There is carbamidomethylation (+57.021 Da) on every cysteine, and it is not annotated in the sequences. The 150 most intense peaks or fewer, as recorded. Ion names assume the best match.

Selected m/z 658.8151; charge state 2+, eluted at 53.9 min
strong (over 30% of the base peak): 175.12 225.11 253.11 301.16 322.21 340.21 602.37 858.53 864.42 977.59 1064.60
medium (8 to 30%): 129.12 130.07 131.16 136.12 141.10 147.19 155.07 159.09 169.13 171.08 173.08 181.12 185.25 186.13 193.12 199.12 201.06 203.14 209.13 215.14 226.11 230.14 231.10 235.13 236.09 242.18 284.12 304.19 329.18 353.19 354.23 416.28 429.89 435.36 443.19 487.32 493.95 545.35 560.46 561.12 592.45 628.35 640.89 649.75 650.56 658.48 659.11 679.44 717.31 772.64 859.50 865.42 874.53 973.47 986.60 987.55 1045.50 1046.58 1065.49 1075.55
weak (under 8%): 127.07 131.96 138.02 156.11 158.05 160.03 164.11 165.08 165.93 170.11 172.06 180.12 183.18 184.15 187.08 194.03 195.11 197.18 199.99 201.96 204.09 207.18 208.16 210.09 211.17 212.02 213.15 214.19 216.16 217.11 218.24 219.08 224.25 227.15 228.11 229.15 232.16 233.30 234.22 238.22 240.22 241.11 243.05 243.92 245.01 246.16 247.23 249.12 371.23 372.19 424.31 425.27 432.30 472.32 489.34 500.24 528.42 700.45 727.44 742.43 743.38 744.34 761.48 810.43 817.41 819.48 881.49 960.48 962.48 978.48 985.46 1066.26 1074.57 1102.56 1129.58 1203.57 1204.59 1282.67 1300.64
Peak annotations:
y1 +R	175.12
y2 +E	304.19
y3 +Q	432.30
y4 +L	545.35
y5 +G	602.37
y6 +D	717.31
y7 +F	864.42
y8 +L	977.59
y9 +S	1064.60
b2 +DH	253.11
b3 +S	340.21
y6-NH3	700.45
y8-NH3	960.48
y9-H2O	1046.58
b2-H2O	235.13
b3-H2O	322.21
a2	225.11
a4	425.27
a7	744.34
a9	985.46
parent-H2O²⁺	649.75
y7+i	865.42
y8+i	978.48
y9+i	1065.49
Candidates:
1. DHSLFDGLQER (confidence 0.99)
Modifications: none
Elemental formula: C56H85N17O20
Theoretical neutral mass: 1315.6157 Da
Matched intensity: 35%
Bond coverage: 9 of 10
Observed mass: 1315.616 Da
Order taken from the database: D1-H2

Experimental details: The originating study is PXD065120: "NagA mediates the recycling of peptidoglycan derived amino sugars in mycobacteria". Sample from Mycolicibacterium smegmatis. Sample conditions: material: whole cells; medium: Middlebrook 7H9; time: mid-exponential phase (OD600 0.8); genotype: wild type. Protein digestion was performed with trypsin. Acquired on Orbitrap Fusion. Fragment m/z values are accurate only to about 0.5.